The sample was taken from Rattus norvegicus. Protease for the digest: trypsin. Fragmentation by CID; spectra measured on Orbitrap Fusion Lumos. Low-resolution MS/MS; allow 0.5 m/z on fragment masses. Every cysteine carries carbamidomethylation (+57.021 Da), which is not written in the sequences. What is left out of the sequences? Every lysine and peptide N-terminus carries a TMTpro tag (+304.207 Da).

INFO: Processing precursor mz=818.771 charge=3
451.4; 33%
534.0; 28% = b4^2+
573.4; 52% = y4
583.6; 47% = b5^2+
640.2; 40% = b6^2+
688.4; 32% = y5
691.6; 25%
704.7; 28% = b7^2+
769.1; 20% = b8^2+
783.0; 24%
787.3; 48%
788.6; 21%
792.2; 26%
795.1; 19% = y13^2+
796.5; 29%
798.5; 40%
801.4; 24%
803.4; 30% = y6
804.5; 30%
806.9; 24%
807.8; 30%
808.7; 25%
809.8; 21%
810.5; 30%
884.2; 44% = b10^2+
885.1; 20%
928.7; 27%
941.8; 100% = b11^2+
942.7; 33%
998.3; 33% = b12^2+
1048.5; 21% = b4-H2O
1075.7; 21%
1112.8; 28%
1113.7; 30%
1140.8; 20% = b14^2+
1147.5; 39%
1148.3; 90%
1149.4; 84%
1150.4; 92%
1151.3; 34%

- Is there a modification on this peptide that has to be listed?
  Negative.

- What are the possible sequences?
  EKEAVLEEDDDLWVR (99%)

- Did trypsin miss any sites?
  No cut occurred after K2, so the count is 1.

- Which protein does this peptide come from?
  Syntaxin binding protein 3 (Stxbp3, Q99PV2), residues 277 to 291.